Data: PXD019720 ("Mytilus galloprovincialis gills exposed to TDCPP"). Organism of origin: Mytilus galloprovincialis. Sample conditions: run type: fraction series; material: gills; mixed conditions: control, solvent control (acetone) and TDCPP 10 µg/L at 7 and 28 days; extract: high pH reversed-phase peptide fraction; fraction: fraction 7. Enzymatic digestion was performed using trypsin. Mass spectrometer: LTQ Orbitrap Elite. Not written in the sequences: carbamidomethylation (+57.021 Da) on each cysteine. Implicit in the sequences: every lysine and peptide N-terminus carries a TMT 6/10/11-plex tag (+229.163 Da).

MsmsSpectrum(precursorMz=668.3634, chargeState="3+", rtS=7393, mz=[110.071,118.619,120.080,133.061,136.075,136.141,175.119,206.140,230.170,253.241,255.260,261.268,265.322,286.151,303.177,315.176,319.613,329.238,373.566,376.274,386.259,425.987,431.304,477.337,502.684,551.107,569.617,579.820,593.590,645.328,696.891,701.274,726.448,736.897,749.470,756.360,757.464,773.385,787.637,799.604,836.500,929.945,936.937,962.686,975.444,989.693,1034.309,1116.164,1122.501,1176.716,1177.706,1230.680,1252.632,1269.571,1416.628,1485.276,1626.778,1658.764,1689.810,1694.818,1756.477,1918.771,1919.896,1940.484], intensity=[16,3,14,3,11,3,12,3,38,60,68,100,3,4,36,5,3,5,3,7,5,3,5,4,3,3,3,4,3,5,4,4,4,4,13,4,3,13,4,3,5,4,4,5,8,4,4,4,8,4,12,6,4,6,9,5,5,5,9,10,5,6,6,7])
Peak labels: 175.119 y1+; 303.177 y2+; 645.328 y5+; 773.385 y6+; 975.444 y8+; 1122.501 y9+; 1269.571 y10+; 1416.628 y11+; 1230.680 b6+; 736.897 b8++; 286.151 y2-NH3+; 756.360 y6-NH3+; 120.080 imm F; 230.170 tag ion
Putative peptide: KFFFSDQNIDQR
Assignment confidence: 99%
Modifications: only the fixed ones | Calculated monoisotopic mass: 2002.0678 Da | Intensity explained: 26% | Cleavages seen: 9 of 11 | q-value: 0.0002 | Protein match: Talin (MGAL_10B081162, A0A8B6F0P5) | Location: 199-210 | Order not shown by the fragments: S5-D6, I9-D10